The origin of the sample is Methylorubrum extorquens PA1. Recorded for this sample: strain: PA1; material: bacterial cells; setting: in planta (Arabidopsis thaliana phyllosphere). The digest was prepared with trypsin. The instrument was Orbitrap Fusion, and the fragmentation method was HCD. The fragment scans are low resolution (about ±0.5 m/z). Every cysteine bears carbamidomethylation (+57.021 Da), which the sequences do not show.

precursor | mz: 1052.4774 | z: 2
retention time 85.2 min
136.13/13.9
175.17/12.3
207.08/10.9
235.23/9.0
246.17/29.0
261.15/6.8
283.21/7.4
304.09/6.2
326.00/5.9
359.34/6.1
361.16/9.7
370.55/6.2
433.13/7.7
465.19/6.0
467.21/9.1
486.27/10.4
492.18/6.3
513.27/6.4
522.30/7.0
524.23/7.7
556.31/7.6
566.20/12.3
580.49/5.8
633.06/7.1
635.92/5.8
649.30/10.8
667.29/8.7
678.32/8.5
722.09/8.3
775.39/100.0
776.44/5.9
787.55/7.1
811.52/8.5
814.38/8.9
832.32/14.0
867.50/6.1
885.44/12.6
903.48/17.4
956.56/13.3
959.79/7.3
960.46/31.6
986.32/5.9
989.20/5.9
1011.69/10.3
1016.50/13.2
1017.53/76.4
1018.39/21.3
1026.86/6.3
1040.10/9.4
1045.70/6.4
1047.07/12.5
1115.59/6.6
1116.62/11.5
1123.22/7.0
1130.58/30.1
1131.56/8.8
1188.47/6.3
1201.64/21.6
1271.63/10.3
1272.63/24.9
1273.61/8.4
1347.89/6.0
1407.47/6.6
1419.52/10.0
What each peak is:
175.17	y1 +R
246.17	y2 +A
361.16	y3 +D
492.18	y4 +M
678.32	y6 +GE
775.39	y7 +P
960.46	y9 +GQ
1017.53	y10 +G
1130.58	y11 +L
1272.63	y13 +AA
235.23	b2 +SF
513.27	b4 +YD
832.32	b7 +ATF
787.55	y16-H2O++
566.20	b5-H2O
667.29	b6-H2O
814.38	b7-H2O
956.56	b9-H2O
207.08	a2
556.31	a5
1116.62	a11
885.44	b8-H2O or y8-H2O
903.48	y8 or b8
1201.64	y12 or b12
136.13	imm. Y
776.44	y7 isotope
1018.39	y10 isotope
1131.56	y11 isotope
1273.61	y13 isotope
What it could be:
1) SFYDATFAALGGQPGEMDAR, probability 0.99
Modifications: none
Elemental formula: C92H134N24O31S
Error: +1.7 ppm
Share of listed intensity explained: 67%
Backbone bonds with an ion: 12 of 19
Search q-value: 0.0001
Measured neutral mass: 2102.940 Da
Residues whose order the peaks leave open: S1-F2, Y3-D4, A5-F7, G12-Q13, G15-E16